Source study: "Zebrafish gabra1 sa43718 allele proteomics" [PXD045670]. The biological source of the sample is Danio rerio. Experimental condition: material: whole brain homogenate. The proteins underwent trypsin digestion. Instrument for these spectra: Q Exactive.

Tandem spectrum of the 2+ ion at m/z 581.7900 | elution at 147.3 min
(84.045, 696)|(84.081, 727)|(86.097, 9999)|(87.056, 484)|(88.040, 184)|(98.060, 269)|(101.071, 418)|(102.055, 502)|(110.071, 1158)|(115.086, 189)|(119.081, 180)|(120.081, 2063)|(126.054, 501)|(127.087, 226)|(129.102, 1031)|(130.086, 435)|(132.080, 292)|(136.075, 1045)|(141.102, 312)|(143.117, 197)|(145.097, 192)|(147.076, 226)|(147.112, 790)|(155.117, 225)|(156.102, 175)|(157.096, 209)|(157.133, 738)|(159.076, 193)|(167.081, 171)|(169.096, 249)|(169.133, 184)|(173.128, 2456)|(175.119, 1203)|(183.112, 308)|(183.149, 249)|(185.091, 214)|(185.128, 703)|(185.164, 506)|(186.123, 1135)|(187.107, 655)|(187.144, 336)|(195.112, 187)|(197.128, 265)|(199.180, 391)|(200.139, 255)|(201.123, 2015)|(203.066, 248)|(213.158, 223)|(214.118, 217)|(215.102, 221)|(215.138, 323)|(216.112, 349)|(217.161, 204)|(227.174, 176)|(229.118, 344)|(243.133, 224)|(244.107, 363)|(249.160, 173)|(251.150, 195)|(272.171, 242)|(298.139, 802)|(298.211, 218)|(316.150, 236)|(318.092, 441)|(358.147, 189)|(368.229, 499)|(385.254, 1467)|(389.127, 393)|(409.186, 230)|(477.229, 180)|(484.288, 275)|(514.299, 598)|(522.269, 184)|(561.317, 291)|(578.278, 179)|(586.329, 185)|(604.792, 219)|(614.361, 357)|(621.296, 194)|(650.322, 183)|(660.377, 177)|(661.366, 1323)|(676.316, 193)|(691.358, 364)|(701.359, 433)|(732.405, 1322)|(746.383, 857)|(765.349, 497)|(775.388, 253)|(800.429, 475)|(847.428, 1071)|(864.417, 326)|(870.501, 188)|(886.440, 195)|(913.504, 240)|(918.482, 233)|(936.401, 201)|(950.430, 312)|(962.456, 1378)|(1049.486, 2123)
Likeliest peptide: ISDDAFEPLR (prob. 99%)
PTMs: none
Elemental formula: C51H79N13O18
Precursor error: -1.0 ppm
Matched intensity: 54%
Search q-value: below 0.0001
Protein match: Elongin-B (elob, F1QF30)
Species: Danio rerio
Precursor neutral mass: 1161.565 Da
Order taken from the database: P8-L9
Peak annotations: immonium E-H2O 84.045, immonium L/I 86.097, immonium D 88.040, immonium E 102.055, immonium F 120.081, a2 173.128, y1 175.119, b2-H2O 183.112, b2 201.123, SD internal 203.066, b3-H2O 298.139, b3 316.150, SDD internal 318.092, y3-NH3 368.229, y3 385.254, SDDA internal 389.127, y4 514.299, y5 661.366, y6 732.405, y7 847.428, y8 962.456, y9 1049.486